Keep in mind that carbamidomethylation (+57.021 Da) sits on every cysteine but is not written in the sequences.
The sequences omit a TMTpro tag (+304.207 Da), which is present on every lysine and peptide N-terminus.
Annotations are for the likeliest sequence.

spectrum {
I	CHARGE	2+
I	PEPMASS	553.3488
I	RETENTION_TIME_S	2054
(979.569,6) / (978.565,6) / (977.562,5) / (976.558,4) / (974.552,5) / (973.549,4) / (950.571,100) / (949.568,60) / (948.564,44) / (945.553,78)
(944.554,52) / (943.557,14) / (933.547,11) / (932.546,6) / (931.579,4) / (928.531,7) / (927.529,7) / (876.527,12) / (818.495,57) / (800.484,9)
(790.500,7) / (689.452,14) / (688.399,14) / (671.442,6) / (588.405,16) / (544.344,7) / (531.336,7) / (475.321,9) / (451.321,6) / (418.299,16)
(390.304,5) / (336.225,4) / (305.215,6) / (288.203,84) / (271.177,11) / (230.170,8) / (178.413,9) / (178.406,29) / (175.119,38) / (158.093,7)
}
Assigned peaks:
m/z 158.093: y1-NH3
m/z 175.119: y1
m/z 271.177: y2-NH3
m/z 288.203: y2
m/z 305.215: whole tag
m/z 390.304: a1
m/z 418.299: b1
m/z 475.321: b2
m/z 544.344: parent-H2O++
m/z 588.405: b3
m/z 671.442: b4-H2O
m/z 688.399: y6
m/z 689.452: b4
m/z 790.500: a5
m/z 800.484: b5-H2O
m/z 818.495: b5
m/z 931.579: b6
Rank 1: LGLTEIR
P(correct): 98%
Modifications: only the fixed ones
Chemical formula: C43[13C]7H89N11[15N]2O14
Theoretical neutral mass: 1104.6827 Da
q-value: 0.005
Species: Homo sapiens
Order not shown by the fragments: none

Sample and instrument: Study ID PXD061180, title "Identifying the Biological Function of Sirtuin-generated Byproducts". Material from Homo sapiens was analysed. The study asks whether O-acetyl-ADP-ribose, a byproduct of sirtuin deacetylation, and related metabolites bind proteins. HCT116 cell lysates were treated with water or each metabolite, heated over a temperature gradient, and the soluble proteome was quantified in one TMTpro multiplex using a proteome integral solubility (PISA) assay. The runs are basic reversed-phase fractions of that single multiplex. Experimental condition: strain: HCT116; material: cell lysate; extract: soluble fraction after 48-58 °C heat gradient; multiplexed treatments: water control, O-acetyl-ADP-ribose, ADP-ribose, nicotinamide, NAD, AMP (1 mM each). Proteins were proteolysed with trypsin. Acquisition details: instrument Orbitrap Fusion Lumos, fragmentation HCD.